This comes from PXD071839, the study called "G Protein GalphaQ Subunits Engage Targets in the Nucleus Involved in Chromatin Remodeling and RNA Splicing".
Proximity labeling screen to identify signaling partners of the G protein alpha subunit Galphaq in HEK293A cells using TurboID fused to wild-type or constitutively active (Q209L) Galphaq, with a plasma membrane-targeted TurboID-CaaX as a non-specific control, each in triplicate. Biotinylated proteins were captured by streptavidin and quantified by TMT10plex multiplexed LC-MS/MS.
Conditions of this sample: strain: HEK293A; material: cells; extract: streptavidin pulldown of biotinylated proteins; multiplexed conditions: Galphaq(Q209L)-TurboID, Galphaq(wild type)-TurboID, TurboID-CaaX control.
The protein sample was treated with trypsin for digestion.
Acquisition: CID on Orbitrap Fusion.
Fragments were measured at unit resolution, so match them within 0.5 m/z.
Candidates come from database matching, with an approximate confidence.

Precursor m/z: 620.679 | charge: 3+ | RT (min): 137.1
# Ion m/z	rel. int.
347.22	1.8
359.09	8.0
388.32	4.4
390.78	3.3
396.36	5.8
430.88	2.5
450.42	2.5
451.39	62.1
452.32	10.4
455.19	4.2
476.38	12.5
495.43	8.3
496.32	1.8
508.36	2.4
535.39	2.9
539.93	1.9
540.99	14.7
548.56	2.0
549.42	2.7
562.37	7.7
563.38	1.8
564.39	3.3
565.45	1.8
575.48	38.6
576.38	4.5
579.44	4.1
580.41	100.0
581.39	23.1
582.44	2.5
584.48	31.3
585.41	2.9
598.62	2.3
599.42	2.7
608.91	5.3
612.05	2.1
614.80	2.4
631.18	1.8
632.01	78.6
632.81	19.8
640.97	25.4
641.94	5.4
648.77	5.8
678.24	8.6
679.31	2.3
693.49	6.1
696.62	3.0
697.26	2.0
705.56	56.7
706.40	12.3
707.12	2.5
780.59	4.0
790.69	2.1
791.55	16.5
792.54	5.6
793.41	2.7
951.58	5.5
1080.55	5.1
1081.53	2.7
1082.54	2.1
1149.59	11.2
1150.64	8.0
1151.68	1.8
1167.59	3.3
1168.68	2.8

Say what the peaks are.
y4++: 390.78
y1: 451.39
y1 isotope: 452.32
b5++: 476.38
y6++: 535.39
b6++: 540.99
b2: 549.42
y2-H2O: 562.37
y2-H2O isotope: 563.38
b7-H2O++: 575.48
y2: 580.41
y2 isotope: 581.39
b7++: 584.48
b8-H2O++: 632.01
b8++: 640.97
y3: 693.49
b9++: 705.56
y4: 780.59
b4: 791.55
b4 isotope: 792.54
b5: 951.58
b6: 1080.55
b6 isotope: 1081.53
b7-H2O: 1149.59
b7-H2O isotope: 1150.64
b7: 1167.59
b7 isotope: 1168.68

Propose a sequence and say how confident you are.
(tmtpro)-LMEIC(cam)ESLEK(tmtpro)
Estimated confidence: 0.99